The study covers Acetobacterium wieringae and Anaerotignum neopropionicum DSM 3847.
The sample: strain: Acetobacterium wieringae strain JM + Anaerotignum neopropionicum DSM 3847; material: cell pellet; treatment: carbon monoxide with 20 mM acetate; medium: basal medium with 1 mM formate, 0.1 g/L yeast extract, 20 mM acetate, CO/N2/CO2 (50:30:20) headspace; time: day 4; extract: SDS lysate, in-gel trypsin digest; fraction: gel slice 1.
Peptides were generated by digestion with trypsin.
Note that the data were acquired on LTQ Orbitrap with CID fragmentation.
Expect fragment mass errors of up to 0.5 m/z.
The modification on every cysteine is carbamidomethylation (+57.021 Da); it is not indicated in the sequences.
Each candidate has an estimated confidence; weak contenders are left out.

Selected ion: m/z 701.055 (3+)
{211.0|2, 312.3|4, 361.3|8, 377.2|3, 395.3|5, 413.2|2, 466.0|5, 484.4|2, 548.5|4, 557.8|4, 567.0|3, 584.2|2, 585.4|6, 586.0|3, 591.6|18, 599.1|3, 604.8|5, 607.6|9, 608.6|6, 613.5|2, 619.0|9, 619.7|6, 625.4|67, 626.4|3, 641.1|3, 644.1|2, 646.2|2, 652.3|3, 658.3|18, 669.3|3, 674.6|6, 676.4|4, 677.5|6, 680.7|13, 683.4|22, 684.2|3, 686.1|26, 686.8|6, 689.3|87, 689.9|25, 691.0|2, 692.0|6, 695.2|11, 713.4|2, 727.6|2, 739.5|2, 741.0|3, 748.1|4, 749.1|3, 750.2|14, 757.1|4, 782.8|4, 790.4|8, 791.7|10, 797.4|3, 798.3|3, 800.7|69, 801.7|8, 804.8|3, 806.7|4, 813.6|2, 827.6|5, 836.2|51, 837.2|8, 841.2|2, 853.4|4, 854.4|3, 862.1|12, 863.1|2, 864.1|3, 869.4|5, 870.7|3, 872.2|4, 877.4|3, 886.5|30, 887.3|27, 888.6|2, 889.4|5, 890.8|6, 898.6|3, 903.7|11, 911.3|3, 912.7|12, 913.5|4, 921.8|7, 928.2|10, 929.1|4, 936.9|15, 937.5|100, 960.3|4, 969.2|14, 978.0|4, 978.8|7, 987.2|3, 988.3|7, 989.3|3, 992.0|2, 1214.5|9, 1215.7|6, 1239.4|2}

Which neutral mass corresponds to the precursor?
Applying (m/z − 1.00728) × 3 yields 2100.143 Da.

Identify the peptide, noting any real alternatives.
  EVTTATKRPEVVNSVETLK [very strong]

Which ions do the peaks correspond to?
361.3: y3, 676.4: y6, 790.4: y7, 889.4: y8, 1214.5: y11, 686.1: y12(2+), 750.2: y13(2+), 800.7: y14(2+), 836.2: y15(2+), 886.5: y16(2+), 591.6: y16(3+), 936.9: y17(2+), 625.4: y17(3+), 791.7: y14-H2O(2+), 928.2: y17-H2O(2+), 862.1: b16-H2O(2+), 912.7: b17-H2O(2+), 969.2: b18-H2O(2+), 658.3: y6-H2O or y18(3+), 695.2: parent-H2O(3+), 1215.7: y11 isotope

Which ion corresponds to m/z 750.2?
The peak at m/z 750.2 belongs to y13(2+), i.e. the last 13 residues (KRPEVVNSVETLK), charge 2+.

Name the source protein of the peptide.
Aldehyde-alcohol dehydrogenase (adhE, A0A136WFY6, Anaerotignum neopropionicum), residues 8 to 26.

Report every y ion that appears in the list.
y3, y6, y7, y8, y11, y12, y13, y14, y15, y16 and y17.